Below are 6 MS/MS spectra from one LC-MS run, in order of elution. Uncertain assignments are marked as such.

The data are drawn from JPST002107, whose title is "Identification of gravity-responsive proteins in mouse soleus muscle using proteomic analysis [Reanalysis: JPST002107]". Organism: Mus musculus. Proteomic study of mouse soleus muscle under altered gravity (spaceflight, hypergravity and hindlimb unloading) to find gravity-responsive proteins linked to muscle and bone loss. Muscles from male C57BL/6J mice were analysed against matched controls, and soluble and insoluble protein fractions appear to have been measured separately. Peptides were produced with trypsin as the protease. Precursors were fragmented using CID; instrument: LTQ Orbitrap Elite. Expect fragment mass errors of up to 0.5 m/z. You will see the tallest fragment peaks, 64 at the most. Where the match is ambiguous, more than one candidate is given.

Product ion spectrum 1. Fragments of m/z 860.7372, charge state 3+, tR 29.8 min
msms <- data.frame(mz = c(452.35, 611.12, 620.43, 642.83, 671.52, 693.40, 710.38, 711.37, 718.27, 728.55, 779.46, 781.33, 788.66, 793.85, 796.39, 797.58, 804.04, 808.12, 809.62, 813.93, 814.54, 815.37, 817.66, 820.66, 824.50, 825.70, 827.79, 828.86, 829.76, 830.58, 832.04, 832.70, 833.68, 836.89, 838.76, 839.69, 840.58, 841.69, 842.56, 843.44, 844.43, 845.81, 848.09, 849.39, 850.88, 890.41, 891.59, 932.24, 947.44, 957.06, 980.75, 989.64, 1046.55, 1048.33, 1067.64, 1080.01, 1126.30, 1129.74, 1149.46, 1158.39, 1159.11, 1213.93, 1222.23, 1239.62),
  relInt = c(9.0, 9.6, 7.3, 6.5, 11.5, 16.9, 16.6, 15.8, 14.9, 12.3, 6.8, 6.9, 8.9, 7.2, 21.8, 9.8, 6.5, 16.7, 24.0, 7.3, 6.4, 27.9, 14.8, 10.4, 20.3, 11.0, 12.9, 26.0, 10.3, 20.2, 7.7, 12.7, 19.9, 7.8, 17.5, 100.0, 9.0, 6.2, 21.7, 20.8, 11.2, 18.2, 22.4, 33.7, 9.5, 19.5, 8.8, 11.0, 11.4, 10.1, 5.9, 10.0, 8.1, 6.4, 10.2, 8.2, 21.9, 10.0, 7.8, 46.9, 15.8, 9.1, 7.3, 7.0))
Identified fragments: 718.27 [y6+] | 890.41 [y8+] | 989.64 [y9+] | 1239.62 [y11+] | 620.43 [y11++] | 452.35 [y12+++] | 957.06 [y17++] | 1080.01 [y19++] | 1129.74 [y20++] | 1158.39 [y21++] | 1222.23 [y22++] | 796.39 [b14++] | 845.81 [b15++] | 932.24 [b17++] | 836.89 [b15-H2O++] | 671.52 [b12++ or y18+++] | 815.37 [y7-H2O+ or y22+++] | 891.59 [y8+ isotope]
Best hit: HQGVM(ox)VGM(cam)GQKDSYVGDEAQSKR (very low, 15%); else HQGVM(ox)VGMGQK(cam)DSYVGDEAQSKR (very low, 15%); else HQGVM(ox)VGMGQKD(cam)SYVGDEAQSKR (very low, 5%)

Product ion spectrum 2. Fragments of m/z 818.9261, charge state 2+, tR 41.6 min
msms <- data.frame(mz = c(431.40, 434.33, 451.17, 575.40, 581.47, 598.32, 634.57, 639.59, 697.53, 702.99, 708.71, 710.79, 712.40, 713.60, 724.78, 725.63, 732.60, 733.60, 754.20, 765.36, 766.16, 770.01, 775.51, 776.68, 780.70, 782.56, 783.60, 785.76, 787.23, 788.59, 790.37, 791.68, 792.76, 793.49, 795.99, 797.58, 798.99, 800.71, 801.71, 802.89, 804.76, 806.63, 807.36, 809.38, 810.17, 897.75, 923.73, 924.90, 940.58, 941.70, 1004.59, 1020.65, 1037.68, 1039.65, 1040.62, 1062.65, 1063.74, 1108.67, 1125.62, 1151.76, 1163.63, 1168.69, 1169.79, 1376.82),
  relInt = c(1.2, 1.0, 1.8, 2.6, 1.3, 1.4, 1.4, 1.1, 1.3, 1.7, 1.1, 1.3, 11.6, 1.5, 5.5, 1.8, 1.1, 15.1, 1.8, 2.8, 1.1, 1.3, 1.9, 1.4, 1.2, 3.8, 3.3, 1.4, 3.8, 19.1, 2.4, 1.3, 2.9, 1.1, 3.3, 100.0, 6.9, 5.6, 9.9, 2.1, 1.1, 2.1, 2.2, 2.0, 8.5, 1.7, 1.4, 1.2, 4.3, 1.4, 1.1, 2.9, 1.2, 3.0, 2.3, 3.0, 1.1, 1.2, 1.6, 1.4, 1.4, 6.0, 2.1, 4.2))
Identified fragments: 575.40 [y5+] | 712.40 [y6+] | 940.58 [y8+] | 1039.65 [y9+] | 1168.69 [y10+] | 733.60 [y13++] | 1062.65 [b10+] | 810.17 [p-H2O++] | 713.60 [y6+ isotope] | 941.70 [y8+ isotope] | 1040.62 [y9+ isotope] | 1063.74 [b10+ isotope] | 1169.79 [y10+ isotope]
Best hit: GNPTVEVDLHTAK(carb)GR (medium, 80%)

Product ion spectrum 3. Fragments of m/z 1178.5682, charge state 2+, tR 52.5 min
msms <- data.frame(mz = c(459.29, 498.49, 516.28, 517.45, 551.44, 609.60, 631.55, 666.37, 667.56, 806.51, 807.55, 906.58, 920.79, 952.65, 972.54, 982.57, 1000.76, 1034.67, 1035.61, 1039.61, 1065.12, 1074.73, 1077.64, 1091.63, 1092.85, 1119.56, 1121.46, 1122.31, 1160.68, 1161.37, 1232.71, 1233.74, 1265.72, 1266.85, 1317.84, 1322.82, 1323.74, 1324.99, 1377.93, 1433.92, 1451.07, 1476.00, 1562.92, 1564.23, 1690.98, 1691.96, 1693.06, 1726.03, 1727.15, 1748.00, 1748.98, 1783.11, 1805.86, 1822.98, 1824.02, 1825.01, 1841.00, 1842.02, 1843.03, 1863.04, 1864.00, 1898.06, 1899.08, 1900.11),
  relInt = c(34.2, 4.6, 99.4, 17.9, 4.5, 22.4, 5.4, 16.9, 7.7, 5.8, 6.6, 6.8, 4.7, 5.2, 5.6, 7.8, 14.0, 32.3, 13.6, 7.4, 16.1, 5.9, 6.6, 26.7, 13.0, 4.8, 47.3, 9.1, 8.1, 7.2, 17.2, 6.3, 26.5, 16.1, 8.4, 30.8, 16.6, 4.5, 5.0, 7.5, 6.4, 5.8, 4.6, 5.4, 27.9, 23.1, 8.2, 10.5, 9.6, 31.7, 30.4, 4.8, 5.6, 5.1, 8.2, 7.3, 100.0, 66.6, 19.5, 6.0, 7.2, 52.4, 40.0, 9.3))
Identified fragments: 516.28 [y5+] | 631.55 [y6+] | 952.65 [y9+] | 1039.61 [y10+] | 1322.82 [y12+] | 1748.00 [y16+] | 1863.04 [y17+] | 1000.76 [y18++] | 1121.46 [y20++] | 609.60 [b5+] | 906.58 [b8+] | 1034.67 [b9+] | 1317.84 [b11+] | 1476.00 [b13+] | 1562.92 [b14+] | 1726.03 [b15+] | 1841.00 [b16+] | 498.49 [y5-H2O+] | 1433.92 [y13-NH3+] | 1822.98 [b16-H2O+] | 1824.02 [b16-NH3+] | 517.45 [y5+ isotope] | 1035.61 [b9+ isotope] | 1323.74 [y12+ isotope] | 1727.15 [b15+ isotope] | 1748.98 [y16+ isotope] | 1825.01 [b16-NH3+ isotope] | 1842.02 [b16+ isotope] | 1864.00 [y17+ isotope]
Best hit: DIKHDPSLQPWSASYDPGSAK(cam) (low, 50%)

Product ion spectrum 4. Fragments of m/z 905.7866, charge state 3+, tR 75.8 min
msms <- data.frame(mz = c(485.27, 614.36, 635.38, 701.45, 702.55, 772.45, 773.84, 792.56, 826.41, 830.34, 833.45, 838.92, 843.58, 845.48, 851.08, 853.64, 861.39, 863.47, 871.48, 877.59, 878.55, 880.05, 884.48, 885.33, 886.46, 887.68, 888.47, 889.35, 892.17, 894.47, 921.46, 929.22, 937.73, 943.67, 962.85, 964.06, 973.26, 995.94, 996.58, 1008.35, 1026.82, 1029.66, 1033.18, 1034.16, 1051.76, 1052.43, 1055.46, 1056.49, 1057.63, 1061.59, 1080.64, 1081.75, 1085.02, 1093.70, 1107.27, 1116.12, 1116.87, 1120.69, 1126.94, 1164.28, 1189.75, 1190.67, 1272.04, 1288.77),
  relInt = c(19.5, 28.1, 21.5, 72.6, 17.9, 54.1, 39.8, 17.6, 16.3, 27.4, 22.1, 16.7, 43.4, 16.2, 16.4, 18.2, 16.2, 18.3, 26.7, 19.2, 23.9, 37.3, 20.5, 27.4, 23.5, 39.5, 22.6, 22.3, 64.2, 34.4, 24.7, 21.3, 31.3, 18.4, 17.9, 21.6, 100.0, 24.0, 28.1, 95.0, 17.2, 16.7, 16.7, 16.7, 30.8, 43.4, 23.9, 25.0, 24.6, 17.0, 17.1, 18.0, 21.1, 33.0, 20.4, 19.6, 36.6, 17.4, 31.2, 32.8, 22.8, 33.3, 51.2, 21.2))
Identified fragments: no assignments
Best hit: no peptide assigned

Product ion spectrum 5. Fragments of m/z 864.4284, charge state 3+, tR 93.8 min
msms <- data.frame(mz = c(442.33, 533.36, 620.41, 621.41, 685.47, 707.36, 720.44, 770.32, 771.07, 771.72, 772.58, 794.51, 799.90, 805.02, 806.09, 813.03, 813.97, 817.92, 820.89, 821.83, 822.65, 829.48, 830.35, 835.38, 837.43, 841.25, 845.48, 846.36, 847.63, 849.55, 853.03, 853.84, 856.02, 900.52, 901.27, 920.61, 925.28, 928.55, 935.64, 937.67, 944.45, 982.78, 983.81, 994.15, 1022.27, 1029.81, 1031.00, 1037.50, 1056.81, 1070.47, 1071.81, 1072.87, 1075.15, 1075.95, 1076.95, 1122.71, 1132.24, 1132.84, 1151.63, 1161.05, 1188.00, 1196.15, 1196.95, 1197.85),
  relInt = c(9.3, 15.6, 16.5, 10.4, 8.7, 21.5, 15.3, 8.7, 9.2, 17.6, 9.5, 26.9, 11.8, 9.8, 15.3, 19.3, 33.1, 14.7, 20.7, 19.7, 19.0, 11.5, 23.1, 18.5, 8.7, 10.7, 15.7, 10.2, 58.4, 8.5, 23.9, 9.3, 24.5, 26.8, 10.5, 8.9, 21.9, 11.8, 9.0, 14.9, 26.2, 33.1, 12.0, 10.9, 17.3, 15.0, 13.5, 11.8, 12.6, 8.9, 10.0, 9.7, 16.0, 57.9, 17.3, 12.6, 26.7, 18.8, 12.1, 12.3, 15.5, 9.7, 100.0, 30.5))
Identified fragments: no assignments
Best hit: no reliable match

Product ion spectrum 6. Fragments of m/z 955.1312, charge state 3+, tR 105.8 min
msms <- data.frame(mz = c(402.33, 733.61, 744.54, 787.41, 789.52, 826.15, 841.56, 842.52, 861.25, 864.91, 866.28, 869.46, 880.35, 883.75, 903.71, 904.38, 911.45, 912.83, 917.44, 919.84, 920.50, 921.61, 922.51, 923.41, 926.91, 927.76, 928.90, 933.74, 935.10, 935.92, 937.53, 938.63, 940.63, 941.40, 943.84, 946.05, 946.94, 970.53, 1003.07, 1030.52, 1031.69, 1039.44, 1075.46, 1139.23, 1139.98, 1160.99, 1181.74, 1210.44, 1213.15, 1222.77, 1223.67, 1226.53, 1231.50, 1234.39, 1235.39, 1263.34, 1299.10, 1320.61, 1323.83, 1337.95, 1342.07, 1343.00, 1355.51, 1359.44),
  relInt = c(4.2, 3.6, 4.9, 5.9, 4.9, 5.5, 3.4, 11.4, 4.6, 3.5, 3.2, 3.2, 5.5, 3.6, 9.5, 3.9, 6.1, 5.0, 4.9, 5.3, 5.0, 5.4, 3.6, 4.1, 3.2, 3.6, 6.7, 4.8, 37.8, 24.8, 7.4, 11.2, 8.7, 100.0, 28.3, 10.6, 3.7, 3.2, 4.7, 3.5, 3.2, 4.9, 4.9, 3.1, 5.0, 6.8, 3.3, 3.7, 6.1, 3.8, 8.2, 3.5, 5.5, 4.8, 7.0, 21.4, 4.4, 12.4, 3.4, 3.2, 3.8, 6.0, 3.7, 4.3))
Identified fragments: 402.33 [y4+] | 1320.61 [y25++] | 1323.83 [b25++] | 903.71 [y26-H2O+++]
Best hit: HSGDFGADAQGAMSK(carb)ALELFRNDIAAK (very low, 20%); else (carb)-HSGDFGADAQGAMSKALELFRNDIAAK (very low, 10%)